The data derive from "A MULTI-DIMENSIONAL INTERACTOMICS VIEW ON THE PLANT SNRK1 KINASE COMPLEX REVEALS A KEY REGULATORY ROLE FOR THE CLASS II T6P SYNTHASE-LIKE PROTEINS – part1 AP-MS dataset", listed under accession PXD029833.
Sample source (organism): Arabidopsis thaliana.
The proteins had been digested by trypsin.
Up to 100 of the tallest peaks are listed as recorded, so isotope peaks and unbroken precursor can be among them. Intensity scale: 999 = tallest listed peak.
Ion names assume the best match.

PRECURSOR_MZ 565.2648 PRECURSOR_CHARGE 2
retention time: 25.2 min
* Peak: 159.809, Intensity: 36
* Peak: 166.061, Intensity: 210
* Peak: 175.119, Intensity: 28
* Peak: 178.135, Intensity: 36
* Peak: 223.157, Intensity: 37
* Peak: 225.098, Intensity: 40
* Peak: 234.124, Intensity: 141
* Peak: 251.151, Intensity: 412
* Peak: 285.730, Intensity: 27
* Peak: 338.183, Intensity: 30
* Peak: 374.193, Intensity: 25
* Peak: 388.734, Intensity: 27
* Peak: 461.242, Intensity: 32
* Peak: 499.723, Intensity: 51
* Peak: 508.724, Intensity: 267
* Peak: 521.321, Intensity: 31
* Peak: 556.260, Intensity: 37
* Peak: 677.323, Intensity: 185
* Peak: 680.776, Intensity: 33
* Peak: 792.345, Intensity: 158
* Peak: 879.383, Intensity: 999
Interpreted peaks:
y1 +R	175.119
y7	677.323
y8 +D	792.345
y9 +S	879.383
y10^2+ +H	508.724
b2 +IH	251.151
b3 +S	338.183
y10-H2O^2+	499.723
a2	223.157
precursor-H2O^2+	556.260
int HS	225.098
Match: IHSDSEGAGTR
Confidence: high
Modifications: none; Molecular formula: C44H72N16O19; Precursor error: -0.8 ppm; Intensity explained: 79%; Bonds covered: 5 of 10; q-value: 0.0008; Measured neutral mass: 1128.515 Da